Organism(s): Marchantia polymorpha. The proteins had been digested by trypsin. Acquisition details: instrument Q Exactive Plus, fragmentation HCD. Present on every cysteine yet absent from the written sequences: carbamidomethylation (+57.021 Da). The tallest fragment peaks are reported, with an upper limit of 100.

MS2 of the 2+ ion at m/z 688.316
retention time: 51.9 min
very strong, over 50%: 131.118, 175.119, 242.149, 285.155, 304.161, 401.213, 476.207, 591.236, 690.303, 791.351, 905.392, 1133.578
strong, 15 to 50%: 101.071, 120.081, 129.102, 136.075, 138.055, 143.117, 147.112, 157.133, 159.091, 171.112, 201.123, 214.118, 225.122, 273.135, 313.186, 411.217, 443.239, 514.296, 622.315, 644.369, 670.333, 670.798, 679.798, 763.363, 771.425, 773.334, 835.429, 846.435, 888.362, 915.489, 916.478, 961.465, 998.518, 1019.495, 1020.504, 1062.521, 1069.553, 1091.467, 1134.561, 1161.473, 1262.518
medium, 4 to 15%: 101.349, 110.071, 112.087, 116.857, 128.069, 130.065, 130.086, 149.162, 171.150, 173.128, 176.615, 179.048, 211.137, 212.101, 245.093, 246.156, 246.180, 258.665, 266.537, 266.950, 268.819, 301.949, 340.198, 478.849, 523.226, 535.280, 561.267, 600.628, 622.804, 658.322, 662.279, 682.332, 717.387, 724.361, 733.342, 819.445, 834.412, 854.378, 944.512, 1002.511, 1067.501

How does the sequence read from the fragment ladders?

The precursor, m/z 688.316 with charge state 2+, has neutral mass 1374.617 Da.

y series from the C-terminal end, starting value H2O + H+ (19.018):
y1 175.119: +156.101 = R
y2 304.161: +129.042 = E
y4 476.207: +172.046 = perhaps D + G (order unknown)
y5 591.236: +115.029 = D
y6 690.303: +99.067 = V
y7 791.351: +101.048 = T
y8 905.392: +114.041 = N
y9 1091.467: +186.075 = W
Step from the final y ion to the whole peptide (MH+): 284.16 = perhaps Q + R (order unknown)

The b series goes from the N-terminus, and its starting value is a proton (1.007):
b2 171.112: +170.105 = perhaps A + V, or G + L/I (order unknown)
b3 285.155: +114.043 = N

Sequence with mass gaps: <170.105>NWNTVD<172.046>ER.

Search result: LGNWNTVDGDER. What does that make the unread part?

LG accounts for the 170.105 gap (calc. 170.106).
GD accounts for the 172.046 gap (calc. 172.048).
Total: 1374.616 Da calculated, 1374.617 Da from the precursor.

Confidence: 0.99
Interpreted peaks: [(112.087, "R-NH3 immonium"), (143.117, "a2"), (159.091, "W immonium"), (171.112, "b2"), (175.119, "y1"), (285.155, "b3"), (304.161, "y2"), (476.207, "y4"), (591.236, "y5"), (679.798, "prec-NH3++"), (690.303, "y6"), (773.334, "y7-H2O"), (791.351, "y7"), (888.362, "y8-NH3"), (905.392, "y8"), (1091.467, "y9")]